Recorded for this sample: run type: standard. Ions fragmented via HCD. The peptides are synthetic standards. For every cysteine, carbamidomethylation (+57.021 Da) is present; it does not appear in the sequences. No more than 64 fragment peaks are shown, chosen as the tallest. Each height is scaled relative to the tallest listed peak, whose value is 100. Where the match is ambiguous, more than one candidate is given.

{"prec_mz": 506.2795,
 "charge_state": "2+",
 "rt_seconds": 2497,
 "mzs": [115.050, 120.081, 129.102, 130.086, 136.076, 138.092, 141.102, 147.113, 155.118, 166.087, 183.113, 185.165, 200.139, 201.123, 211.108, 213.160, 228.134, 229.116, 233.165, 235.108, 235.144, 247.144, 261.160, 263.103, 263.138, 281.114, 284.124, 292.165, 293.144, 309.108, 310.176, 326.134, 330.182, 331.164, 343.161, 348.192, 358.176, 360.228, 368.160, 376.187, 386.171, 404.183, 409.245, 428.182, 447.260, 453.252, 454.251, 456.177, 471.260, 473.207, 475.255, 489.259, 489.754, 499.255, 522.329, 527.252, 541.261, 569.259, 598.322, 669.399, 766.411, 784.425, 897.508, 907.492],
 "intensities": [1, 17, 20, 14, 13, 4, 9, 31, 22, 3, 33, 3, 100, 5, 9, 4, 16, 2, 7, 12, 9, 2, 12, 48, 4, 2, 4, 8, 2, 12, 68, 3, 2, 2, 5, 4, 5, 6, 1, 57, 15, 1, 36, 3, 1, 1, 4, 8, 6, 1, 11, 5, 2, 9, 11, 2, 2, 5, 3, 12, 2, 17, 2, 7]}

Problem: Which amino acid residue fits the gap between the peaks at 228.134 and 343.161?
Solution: Peak-to-peak difference 115.027; matches aspartate (D), residue mass 115.027.

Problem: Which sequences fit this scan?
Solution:
- NLDFIVYK (near certain, 99%)

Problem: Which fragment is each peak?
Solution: imm. F = 120.081, y1-H2O = 129.102, y1-NH3 = 130.086, imm. Y = 136.076, y1 = 147.113, internal-IV-CO = 185.165, a2 = 200.139, b2-NH3 = 211.108, internal-IV = 213.160, b2 = 228.134, internal-FI-CO = 233.165, internal-DF-CO = 235.108, internal-VY-CO = 235.144, internal-FI = 261.160, internal-DF = 263.103, internal-VY = 263.138, y2-H2O = 292.165, y2 = 310.176, b3-NH3 = 326.134, b3 = 343.161, internal-FIV = 360.228, internal-LDF = 376.187, y3 = 409.245, b4-NH3 = 473.207, internal-DFIV = 475.255, y4 = 522.329, y5 = 669.399, y6-H2O = 766.411, y6 = 784.425, y7 = 897.508